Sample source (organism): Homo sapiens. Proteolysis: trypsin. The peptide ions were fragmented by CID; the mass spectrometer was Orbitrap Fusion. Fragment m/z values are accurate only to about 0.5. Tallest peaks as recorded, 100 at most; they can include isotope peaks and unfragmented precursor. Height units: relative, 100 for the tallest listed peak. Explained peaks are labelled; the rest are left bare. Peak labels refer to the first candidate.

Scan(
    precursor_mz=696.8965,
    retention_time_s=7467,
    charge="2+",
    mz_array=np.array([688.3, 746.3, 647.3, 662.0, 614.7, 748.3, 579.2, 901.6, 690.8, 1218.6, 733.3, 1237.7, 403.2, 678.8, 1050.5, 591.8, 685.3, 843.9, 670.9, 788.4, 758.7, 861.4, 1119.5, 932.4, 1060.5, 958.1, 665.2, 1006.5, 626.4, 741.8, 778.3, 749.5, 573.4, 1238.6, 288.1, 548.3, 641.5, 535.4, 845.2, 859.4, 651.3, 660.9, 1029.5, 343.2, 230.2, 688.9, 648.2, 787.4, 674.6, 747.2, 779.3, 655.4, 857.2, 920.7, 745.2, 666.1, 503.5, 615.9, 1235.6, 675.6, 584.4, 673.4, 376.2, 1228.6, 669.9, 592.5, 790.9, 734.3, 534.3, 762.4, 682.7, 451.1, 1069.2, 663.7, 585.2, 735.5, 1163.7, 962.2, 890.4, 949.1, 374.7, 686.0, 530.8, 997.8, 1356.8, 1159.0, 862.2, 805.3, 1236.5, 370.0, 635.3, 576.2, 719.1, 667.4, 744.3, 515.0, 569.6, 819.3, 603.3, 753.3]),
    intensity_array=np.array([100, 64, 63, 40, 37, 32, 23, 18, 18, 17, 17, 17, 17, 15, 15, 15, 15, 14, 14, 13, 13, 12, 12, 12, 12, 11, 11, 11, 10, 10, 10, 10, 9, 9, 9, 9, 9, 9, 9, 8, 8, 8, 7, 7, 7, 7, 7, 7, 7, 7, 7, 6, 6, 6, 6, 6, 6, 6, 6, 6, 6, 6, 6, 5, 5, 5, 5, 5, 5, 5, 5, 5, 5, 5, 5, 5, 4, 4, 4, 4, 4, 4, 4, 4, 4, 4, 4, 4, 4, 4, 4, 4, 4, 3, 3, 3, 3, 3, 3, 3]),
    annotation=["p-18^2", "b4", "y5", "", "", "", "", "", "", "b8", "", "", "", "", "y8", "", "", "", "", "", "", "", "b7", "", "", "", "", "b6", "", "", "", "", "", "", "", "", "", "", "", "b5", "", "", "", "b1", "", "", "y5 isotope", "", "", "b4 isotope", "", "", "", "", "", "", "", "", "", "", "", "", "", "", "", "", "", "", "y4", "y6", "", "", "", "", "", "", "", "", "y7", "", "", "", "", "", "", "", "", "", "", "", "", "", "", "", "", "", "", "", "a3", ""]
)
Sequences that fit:
* (tmt)-LC(cam)QDIFLVR [confident]
Modified residues: a TMT 6/10/11-plex tag on the N-terminus and carbamidomethylation on C2; Calculated mass: 1391.7798 Da; Matched intensity: 31%; Cleavages seen: 8 of 8; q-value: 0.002; Protein: Piezo-type mechanosensitive ion channel component 1 (PIEZO1, Q92508); Protein's organism: Homo sapiens; Residues the ladder does not order: none